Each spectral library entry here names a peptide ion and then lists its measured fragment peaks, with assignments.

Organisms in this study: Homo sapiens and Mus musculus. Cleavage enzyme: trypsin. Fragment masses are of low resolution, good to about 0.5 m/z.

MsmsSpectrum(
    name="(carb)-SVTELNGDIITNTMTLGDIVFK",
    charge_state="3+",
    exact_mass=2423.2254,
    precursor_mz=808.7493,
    mz=np.array([270.15, 294.20, 295.25, 313.19, 314.22, 331.22, 344.29, 385.31, 393.30, 394.32, 399.26, 430.04, 438.26, 442.20, 443.25, 460.14, 461.29, 506.43, 512.43, 513.32, 526.39, 543.29, 572.22, 573.29, 574.30, 611.19, 621.38, 622.38, 626.30, 670.65, 678.41, 679.45, 680.45, 693.06, 701.64, 726.82, 758.64, 759.81, 788.25, 789.00, 791.45, 792.55, 797.10, 856.29, 859.24, 860.71, 865.20, 865.97, 869.73, 892.53, 893.57, 917.80, 918.65, 926.82, 927.59, 972.47, 973.82, 974.70, 983.30, 984.14, 1023.56, 1038.85, 1047.85, 1065.97, 1066.81, 1085.59, 1089.47, 1092.71, 1098.35, 1099.16, 1139.29, 1140.29, 1147.82, 1157.70, 1186.64, 1187.67, 1205.82, 1206.82, 1238.75, 1239.76, 1269.66, 1270.68, 1287.71, 1288.70, 1321.81, 1322.72, 1339.69, 1340.85, 1374.94, 1383.90, 1384.80, 1401.80, 1402.76, 1419.10, 1452.79, 1453.86, 1514.60, 1615.82, 1728.75, 1729.82]),
    h=np.array([3, 8, 2, 12, 2, 3, 2, 1, 8, 2, 2, 3, 3, 29, 5, 21, 4, 5, 2, 2, 4, 3, 2, 23, 7, 3, 17, 6, 3, 8, 100, 32, 7, 8, 10, 15, 9, 12, 9, 11, 36, 13, 23, 11, 8, 15, 42, 9, 15, 48, 25, 26, 14, 47, 21, 16, 19, 28, 81, 37, 14, 13, 25, 15, 21, 18, 17, 32, 30, 16, 11, 12, 5, 3, 5, 3, 9, 3, 3, 2, 2, 3, 1, 1, 3, 2, 4, 3, 2, 2, 1, 4, 3, 3, 1, 2, 1, 2, 2, 2]),
    ann=["", "y2", "", "b3-H2O", "", "b3", "", "", "y3", "y3 13C", "", "", "", "b4-H2O", "b4-H2O 13C", "b4", "b4 13C", "y4", "y9++", "", "", "", "", "b5", "b5 13C", "", "y5", "y5 13C", "", "y12++", "y6", "y6 13C", "", "", "b13++", "y13++", "", "", "", "", "y7", "y7 13C", "", "", "", "", "b16-H2O++", "", "y16++", "y8", "y8 13C", "", "", "y17++", "", "b9", "", "", "y18++", "", "y9", "", "y19++", "b20++", "", "b10", "", "", "y20++", "", "", "", "y21++", "", "b11", "b11 13C", "", "", "y11", "y11 13C", "", "", "", "", "", "", "y12", "y12 13C", "", "", "", "b13", "b13 13C", "", "y13", "", "", "", "", ""]
)
Confidence: 85%